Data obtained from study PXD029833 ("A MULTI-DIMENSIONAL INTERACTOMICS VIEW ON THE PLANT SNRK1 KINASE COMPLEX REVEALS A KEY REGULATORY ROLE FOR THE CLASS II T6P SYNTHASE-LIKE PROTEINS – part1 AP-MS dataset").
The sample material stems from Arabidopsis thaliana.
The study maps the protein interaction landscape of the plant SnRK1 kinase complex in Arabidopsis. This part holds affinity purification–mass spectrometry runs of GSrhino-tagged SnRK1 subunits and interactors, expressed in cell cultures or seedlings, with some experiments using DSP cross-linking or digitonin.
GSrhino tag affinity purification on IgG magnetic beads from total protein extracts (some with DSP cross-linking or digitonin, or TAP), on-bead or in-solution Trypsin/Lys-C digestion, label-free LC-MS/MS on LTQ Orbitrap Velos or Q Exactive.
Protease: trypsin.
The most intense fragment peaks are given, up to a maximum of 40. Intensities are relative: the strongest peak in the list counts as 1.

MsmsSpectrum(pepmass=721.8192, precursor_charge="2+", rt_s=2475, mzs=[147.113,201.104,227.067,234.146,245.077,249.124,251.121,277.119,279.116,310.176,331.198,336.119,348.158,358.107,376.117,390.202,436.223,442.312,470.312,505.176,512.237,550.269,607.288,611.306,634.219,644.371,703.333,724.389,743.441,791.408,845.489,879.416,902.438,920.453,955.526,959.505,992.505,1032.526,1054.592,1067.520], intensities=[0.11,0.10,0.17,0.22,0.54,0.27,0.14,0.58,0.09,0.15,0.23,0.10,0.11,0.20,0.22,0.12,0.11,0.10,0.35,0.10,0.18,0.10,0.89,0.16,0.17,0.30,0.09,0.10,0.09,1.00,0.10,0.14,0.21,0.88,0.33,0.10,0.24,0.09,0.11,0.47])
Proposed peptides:
1. EDMFEAIGNAMSK (prob. 99%)
Mods: none | Calculated mass: 1441.6218 Da | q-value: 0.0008 | Species: Arabidopsis thaliana
Fragment matches: 147.113 y1, 227.067 b2-H2O, 234.146 y2, 245.077 b2, 249.124 int FE-CO, 251.121 int MF-CO, 277.119 int FE, 279.116 int MF, 348.158 y3-NH3, 358.107 b3-H2O, 376.117 b3, 436.223 y4, 505.176 b4-H2O, 550.269 y5, 607.288 y6, 634.219 b5-H2O, 791.408 y8, 902.438 y9-H2O, 920.453 y9, 1067.520 y10